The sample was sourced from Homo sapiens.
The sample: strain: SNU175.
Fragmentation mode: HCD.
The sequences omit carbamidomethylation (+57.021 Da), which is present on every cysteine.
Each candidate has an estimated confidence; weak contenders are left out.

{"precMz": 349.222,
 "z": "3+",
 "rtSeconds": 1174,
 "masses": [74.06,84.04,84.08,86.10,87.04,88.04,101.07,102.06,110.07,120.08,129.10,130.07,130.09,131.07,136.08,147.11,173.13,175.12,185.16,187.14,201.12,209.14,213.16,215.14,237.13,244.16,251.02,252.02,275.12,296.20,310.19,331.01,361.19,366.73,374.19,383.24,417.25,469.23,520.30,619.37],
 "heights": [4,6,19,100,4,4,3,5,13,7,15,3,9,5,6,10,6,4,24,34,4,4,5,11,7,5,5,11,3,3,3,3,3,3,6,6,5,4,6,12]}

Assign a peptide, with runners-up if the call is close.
{"IVTIVHHVK": "high, 99%"}

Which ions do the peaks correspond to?
74.06 = y1(2+) | 84.08 = Imm-K-17 | 86.10 = Imm-L/I | 110.07 = Imm-H | 129.10 = y1-18 | 130.09 = y1-17 | 147.11 = y1 | 173.13 = int(VT-28) | 185.16 = a2 | 187.14 = int(TI-28) | 201.12 = int(VT) | 209.14 = int(VH-28) | 213.16 = b2 | 215.14 = int(TI) | 237.13 = int(VH) | 275.12 = int(HH) | 296.20 = b3-18 | 310.19 = y5(2+) | 366.73 = y6(2+) | 374.19 = int(VHH) | 383.24 = y3 | 417.25 = y7(2+) | 520.30 = y4 | 619.37 = y5

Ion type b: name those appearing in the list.
b2.